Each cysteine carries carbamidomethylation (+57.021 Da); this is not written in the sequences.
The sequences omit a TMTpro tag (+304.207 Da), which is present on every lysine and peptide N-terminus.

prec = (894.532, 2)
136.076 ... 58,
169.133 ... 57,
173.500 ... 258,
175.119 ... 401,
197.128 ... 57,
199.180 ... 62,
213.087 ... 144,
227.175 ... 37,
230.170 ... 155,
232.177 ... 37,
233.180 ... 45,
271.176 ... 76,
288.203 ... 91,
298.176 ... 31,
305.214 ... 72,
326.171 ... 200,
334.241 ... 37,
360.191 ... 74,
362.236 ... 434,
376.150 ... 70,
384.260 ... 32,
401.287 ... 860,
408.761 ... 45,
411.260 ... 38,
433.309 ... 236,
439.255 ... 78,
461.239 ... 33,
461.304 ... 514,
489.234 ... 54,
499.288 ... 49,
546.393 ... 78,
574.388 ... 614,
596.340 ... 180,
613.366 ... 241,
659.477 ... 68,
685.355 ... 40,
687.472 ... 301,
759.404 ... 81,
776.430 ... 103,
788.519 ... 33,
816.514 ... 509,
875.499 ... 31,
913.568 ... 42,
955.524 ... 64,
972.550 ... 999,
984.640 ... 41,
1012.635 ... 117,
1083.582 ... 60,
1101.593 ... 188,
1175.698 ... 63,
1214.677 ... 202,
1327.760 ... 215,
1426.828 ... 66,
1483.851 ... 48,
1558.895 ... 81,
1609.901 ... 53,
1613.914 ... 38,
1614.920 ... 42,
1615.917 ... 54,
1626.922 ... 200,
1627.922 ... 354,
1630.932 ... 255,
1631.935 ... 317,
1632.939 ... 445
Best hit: GVLIEPVYPDIIR (prob. 99%)
Modifications: only the fixed ones
Calculated mass: 1787.0518 Da
Explained intensity: 76%
Bond coverage: 11 of 12
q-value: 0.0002
Source protein: Serine/threonine-protein phosphatase 2A 56 kDa regulatory subunit beta isoform (Ppp2r5b, Q80W83)
Taxon: Rattus norvegicus
Precursor neutral mass: 1787.049 Da
Residues whose order the peaks leave open: P9-D10
Interpreted peaks: Y immonium 136.076, PV-CO internal 169.133, y1 175.119, PV internal 197.128, LI-CO internal 199.180, PD internal 213.087, LI internal 227.175, y2-NH3 271.176, y2 288.203, intact tag 305.214, EPV internal 326.171, a1 334.241, PVY internal 360.191, b1 362.236, YPD internal 376.150, y3-NH3 384.260, y3 401.287, a2 433.309, IEPV internal 439.255, b2 461.304, EPVY internal 489.234, y4-NH3 499.288, a3 546.393, b3 574.388, y5-NH3 596.340, y5 613.366, a4 659.477, PVYPDI internal 685.355, b4 687.472, y6-NH3 759.404, y6 776.430, a5 788.519, b5 816.514, y7 875.499, b6 913.568, y8-NH3 955.524, y8 972.550, a7 984.640, b7 1012.635, y9-H2O 1083.582, y9 1101.593, b8 1175.698, y10 1214.677, y11 1327.760, y12 1426.828

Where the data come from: Biological source: Rattus norvegicus. Sample conditions: material: whole brain. Digestion enzyme: trypsin. Measured on Orbitrap Fusion (HCD).